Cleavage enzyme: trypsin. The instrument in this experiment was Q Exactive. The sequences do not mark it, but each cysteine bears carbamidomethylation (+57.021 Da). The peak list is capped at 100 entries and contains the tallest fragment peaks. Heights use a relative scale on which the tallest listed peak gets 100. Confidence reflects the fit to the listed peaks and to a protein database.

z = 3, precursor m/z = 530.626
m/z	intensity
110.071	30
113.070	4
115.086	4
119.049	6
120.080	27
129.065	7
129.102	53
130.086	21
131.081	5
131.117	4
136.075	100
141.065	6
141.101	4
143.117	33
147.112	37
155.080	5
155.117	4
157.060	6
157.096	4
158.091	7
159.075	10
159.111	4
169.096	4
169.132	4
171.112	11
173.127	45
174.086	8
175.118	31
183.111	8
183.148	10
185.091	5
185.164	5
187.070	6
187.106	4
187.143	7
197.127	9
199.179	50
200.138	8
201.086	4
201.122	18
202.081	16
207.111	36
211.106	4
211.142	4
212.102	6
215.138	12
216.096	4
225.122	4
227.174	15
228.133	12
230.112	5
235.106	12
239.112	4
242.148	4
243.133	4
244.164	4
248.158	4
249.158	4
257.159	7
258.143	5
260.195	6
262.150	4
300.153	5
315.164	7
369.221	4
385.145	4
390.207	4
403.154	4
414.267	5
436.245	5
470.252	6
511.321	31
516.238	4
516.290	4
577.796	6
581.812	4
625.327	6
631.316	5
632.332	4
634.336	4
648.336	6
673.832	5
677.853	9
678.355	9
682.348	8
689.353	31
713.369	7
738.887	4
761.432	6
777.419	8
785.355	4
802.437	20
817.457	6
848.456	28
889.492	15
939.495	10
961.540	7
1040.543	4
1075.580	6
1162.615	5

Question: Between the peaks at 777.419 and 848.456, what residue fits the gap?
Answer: Measured gap 71.037 versus residue mass 71.037: a match to alanine (A).

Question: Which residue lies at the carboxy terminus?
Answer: Lysine, symbol K.

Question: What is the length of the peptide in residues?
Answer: Residues: 15.

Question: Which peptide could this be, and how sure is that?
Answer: LLNSSNIAEHPGPIK
ID confidence: very high
Competing matches: none close

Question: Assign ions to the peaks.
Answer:
y1 147.112
y2 260.195
y4 414.267
y5 511.321
y7 777.419
y8 848.456
y9 961.540
y10 1075.580
y11 1162.615
y11++ 581.812
y12++ 625.327
y13++ 682.348
y14++ 738.887
b2 227.174
y1-H2O 129.102
y1-NH3 130.086
y13-NH3++ 673.832
b14-H2O++ 713.369
a2 199.179
internal LNS 315.164
internal NSSN 403.154
H immonium 110.071
Looks chimeric with: YASINTHLGIEQSR (3+), giving y1 175.118, b2 235.106, y2 262.150, y3 390.207, y5 632.332, y6 689.353, y7 802.437, y8 939.495, y9 1040.543